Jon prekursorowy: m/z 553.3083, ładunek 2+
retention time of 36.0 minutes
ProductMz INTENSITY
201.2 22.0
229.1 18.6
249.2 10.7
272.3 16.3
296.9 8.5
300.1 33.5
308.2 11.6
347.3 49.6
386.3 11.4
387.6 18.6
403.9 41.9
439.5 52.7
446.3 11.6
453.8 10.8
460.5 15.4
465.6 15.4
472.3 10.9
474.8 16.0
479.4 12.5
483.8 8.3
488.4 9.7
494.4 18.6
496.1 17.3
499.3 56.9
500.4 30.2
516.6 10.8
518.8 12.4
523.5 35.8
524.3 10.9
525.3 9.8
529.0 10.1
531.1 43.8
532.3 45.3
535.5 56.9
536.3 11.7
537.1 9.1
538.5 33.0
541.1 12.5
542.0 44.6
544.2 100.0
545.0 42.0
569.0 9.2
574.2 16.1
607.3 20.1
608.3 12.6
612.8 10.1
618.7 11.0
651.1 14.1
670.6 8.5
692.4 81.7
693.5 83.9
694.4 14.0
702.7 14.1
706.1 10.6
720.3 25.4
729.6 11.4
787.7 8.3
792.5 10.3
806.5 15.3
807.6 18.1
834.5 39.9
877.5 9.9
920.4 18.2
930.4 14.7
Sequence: DIALH(cam)LNPR
ID confidence: 0.85
Could also be: anything else (confidence 0.15)
Modifications: carbamidomethylation on H5; Theoretical neutral mass: 1104.6040 Da; Precursor error: -1.8 ppm; Matched intensity: 41%; Residues the ladder does not order: D1-I2, P8-R9
Labelled peaks: {"a2": 201.2, "b2": 229.1, "y2": 272.3, "b3": 300.1, "y5^2+": 347.3, "y3": 386.3, "y6^2+": 403.9, "y7^2+": 439.5, "y4": 499.3, "p-18^2+": 544.2, "b5": 607.3, "y5": 693.5, "y5 isotope": 694.4, "b6": 720.3, "y6": 806.5, "b7": 834.5, "y7": 877.5}

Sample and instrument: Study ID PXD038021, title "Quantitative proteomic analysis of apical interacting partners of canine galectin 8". The sample was sourced from Canis lupus familiaris. Sample details: treatment: GST-galectin 8 pull-down; extract: apical biotinylation and two-step affinity purification. The digest was prepared with trypsin. The mass spectrometer used was LTQ Orbitrap Elite, with CID as the fragmentation method. Fragments were measured at unit resolution, so match them within 0.5 m/z.